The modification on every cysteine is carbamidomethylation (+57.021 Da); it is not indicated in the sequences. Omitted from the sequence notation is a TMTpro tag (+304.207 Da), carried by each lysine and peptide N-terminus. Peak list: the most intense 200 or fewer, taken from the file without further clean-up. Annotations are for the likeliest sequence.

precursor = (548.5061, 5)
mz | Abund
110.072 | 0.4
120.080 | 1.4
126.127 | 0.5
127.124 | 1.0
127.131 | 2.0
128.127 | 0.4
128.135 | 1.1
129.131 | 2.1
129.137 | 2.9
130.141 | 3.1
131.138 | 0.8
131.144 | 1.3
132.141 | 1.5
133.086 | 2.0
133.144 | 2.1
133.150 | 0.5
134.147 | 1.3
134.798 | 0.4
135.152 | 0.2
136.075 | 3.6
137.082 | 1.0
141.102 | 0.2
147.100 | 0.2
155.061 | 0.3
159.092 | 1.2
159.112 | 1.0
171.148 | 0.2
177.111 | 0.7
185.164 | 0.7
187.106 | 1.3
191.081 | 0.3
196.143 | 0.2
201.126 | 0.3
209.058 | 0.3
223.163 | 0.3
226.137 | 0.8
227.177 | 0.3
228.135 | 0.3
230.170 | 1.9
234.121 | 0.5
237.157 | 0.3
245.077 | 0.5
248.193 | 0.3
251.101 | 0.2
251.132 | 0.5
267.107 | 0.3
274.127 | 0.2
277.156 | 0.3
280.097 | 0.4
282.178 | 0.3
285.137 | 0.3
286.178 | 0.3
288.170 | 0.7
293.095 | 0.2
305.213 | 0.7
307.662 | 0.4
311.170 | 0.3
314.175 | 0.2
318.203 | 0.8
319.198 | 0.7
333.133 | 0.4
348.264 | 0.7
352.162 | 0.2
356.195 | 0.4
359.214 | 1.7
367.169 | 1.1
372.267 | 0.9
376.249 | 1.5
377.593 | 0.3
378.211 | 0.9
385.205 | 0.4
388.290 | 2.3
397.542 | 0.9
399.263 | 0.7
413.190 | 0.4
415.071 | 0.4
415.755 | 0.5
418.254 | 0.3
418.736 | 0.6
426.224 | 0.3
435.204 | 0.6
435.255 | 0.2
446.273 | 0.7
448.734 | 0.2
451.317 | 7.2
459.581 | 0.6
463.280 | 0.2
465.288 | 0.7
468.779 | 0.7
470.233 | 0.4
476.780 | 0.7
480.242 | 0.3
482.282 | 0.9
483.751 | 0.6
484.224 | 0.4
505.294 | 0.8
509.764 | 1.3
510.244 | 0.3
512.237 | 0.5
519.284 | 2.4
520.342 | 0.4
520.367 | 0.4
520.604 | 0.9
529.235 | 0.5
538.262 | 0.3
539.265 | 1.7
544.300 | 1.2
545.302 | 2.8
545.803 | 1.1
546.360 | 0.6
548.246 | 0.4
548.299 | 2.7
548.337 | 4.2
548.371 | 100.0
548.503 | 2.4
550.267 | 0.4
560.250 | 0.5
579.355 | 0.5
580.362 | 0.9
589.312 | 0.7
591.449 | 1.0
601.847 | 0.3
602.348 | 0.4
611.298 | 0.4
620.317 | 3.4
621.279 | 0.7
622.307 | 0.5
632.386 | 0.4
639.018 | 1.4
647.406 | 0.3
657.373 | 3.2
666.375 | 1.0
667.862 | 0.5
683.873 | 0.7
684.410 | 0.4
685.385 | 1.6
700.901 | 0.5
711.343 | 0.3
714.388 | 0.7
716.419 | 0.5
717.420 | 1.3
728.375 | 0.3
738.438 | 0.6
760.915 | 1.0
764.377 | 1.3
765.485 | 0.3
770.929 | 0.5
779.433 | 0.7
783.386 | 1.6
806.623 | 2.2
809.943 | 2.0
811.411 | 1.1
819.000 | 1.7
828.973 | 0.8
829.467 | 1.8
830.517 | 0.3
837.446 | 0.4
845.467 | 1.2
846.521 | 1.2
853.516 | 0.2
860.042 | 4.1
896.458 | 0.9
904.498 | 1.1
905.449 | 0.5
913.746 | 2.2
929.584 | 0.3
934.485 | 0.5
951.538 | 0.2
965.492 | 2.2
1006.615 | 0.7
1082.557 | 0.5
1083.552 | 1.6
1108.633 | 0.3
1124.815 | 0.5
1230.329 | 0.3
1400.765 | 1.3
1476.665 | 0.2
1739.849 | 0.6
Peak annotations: y1 (451.317); y2 (580.362); y3 (717.420); y3^2 (359.214); y4 (830.517); y4^2 (415.755); y5 (929.584); y5^2 (465.288); y6^2 (545.302); y7^2 (601.847); y10^2 (779.433); y11^2 (828.973); b1 (376.249); b2 (505.294); b3 (620.317); b4 (783.386); b5 (896.458); b7 (1082.557); y8-NH3^2 (657.373); y9-NH3^2 (714.388); y10-NH3^2 (770.929); b6-H2O (965.492); parent^5 (548.503); int CVLH (510.244); immonium H (110.072); immonium Y (136.075); tag ion (305.213); reporter ion (126.127); reporter ion (127.124); reporter ion (127.131); reporter ion (128.127); reporter ion (128.135); reporter ion (129.131); reporter ion (129.137); reporter ion (130.141); reporter ion (131.138); reporter ion (131.144); reporter ion (132.141); reporter ion (133.144); reporter ion (133.150); reporter ion (134.147); reporter ion (135.152); y6^2 iso1 (545.803); y7^2 iso1 (602.348)
Putative IDs: {"AEDYLSVVLNQLCVLHEK": 0.99}
Formula: C110[13C]14H202N26[15N]4O36S
Calculated mass: 2737.4970 Da
Cleavages seen: 14 of 17
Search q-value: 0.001
Observed mass: 2737.494 Da

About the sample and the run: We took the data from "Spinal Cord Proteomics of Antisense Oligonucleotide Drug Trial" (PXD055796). Sampled organism(s): Homo sapiens. Proteolytic enzyme: trypsin. Instrument = Orbitrap Astral; fragmentation = HCD.